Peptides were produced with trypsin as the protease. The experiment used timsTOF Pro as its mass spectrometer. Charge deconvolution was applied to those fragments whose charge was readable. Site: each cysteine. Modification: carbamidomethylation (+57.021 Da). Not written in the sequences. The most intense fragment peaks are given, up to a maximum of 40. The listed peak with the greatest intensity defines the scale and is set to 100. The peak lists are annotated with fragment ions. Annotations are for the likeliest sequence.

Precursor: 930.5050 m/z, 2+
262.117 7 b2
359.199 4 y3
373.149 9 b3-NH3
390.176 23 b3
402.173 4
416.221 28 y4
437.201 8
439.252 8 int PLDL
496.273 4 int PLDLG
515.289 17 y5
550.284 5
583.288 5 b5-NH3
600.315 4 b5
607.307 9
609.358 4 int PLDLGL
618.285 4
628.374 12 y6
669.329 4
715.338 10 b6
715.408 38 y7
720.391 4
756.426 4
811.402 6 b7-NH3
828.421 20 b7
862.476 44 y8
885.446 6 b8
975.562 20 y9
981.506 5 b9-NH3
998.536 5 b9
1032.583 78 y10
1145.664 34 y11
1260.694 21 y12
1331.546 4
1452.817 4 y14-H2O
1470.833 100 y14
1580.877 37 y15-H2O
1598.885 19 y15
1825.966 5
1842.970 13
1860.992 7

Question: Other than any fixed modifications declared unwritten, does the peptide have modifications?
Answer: No, none to report.

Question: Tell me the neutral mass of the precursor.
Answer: With 1.00728 as the proton mass, (m/z − 1.00728) × 2 = 1858.995 Da.

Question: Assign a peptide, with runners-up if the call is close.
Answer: FNQPLDLGLFSLVGSPR - 99%

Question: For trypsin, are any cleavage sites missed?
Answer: Zero missed sites.

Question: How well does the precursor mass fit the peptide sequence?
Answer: theoretical_mz=930.5043; error=+0.7 ppm.

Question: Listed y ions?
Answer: y3, y4, y5, y6, y7, y8, y9, y10, y11, y12, y14 and y15.

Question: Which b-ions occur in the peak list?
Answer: b2, b3, b5, b6, b7, b8 and b9.